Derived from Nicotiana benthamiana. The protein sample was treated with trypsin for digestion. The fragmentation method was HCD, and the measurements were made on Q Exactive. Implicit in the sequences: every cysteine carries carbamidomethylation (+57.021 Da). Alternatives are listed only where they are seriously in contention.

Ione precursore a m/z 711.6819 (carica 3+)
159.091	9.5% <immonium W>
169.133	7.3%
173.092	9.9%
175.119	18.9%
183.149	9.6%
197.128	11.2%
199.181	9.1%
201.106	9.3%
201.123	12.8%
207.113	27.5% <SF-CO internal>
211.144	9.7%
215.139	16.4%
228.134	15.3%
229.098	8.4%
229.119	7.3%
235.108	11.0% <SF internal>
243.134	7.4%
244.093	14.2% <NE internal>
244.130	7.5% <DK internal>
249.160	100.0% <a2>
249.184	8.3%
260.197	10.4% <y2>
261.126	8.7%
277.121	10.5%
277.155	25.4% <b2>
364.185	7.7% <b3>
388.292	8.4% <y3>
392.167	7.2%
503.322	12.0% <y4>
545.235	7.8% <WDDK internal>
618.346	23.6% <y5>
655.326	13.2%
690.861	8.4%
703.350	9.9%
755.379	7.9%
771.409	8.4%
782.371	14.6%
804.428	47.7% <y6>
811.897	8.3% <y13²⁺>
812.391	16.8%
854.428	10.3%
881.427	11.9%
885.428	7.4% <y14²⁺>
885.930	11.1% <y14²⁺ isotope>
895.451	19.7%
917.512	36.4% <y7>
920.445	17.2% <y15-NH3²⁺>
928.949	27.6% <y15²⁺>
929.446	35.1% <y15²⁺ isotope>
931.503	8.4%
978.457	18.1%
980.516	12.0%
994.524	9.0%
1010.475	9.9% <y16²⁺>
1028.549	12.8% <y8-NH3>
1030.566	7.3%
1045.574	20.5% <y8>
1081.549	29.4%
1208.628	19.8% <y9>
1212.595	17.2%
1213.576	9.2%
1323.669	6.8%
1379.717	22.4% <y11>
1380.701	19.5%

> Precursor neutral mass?
Mass (neutral) 2132.024 Da, computed as (m/z − 1.00728) × 3.

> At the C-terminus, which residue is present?
The residue is lysine (K).

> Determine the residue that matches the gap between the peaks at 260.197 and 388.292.
Spacing 128.095 -> lysine (K), residue mass 128.095.

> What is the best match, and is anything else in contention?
{"IYSFNEGNYQLWDDKLK": "99%"}

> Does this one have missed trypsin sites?
Missed cleavage count: 1; located after K15.